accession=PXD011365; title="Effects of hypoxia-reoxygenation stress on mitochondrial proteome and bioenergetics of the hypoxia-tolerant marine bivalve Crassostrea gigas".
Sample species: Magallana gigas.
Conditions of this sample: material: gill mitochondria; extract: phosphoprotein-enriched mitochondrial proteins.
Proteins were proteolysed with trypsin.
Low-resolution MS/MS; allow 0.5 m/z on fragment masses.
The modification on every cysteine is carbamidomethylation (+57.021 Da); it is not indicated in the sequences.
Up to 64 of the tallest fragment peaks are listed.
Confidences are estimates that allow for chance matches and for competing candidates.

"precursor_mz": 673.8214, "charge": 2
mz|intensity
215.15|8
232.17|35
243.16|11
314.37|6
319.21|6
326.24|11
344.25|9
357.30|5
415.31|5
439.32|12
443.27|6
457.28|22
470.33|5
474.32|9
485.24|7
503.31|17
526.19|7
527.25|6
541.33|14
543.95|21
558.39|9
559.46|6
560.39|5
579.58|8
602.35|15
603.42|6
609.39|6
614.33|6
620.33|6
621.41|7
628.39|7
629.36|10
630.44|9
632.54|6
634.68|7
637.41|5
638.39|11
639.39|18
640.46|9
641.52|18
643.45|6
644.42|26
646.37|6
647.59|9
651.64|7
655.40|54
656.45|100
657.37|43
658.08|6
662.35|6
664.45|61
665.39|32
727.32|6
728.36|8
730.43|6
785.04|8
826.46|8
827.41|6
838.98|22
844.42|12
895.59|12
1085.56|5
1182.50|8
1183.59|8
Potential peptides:
#1 EMNQNQVEQVK (99%)
PTMs: none; Monoisotopic mass: 1345.6296 Da; Error: -1.0 ppm; Intensity explained: 22%; Bond coverage: 4 of 10; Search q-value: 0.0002; Neutral mass: 1345.628 Da; Order not shown by the fragments: N3-N5, V7-K11
Peak assignments:
243.16: b2-H2O
485.24: b4-H2O
503.31: y4 or b4
543.95: y9(2+)
602.35: y5
603.42: y5 iso1
609.39: y10(2+)
664.45: parent-H2O(2+)
727.32: b6-H2O
728.36: b6-NH3
730.43: y6
826.46: y7-H2O or b7-H2O
844.42: b7 or y7
1182.50: b10-H2O